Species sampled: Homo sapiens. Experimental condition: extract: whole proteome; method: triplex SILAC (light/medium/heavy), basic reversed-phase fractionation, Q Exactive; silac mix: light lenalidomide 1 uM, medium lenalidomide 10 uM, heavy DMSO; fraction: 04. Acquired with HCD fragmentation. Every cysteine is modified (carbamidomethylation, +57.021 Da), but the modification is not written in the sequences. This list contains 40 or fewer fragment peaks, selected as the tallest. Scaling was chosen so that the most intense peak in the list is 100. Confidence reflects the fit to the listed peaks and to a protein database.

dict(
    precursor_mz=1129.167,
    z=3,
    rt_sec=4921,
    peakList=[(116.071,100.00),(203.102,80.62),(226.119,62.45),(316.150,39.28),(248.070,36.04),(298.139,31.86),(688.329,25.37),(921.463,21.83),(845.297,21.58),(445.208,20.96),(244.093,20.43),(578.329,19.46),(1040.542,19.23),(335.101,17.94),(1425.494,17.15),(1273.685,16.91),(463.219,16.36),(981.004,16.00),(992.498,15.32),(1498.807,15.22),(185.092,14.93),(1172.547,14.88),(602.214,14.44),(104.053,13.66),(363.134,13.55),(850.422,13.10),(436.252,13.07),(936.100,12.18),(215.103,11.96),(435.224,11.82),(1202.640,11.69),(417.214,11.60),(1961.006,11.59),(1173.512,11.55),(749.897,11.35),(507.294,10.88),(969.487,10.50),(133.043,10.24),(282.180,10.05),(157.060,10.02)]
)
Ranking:
1. VDTFPQPLAAPQCHTLLAPEMEDNEMSCSP	0.90
Modifications: only the fixed ones | Explained intensity: 77% | Cleavages seen: 9 of 29 | From protein: tRNA (cytidine(32)/guanosine(34)-2'-O)-methyltransferase (FTSJ1, Q9UET6) | Residues: 300-329
Peak labels:
y1	116.071
y2	203.102
int PQ	226.119
b3	316.150
int SC	248.070
b3-H2O	298.139
b6	688.329
b4-H2O	445.208
int NE	244.093
int PQPLAA	578.329
b10	1040.542
int SCS	335.101
y12	1425.494
b4	463.219
b18^2	981.004
y2-H2O	185.092
int PEMED	602.214
imm(M)	104.053
y3	363.134
int PQPL	436.252
b2	215.103
a4	435.224
b18	1961.006
int PQPLA	507.294
imm(C(cam))	133.043
int PLA	282.180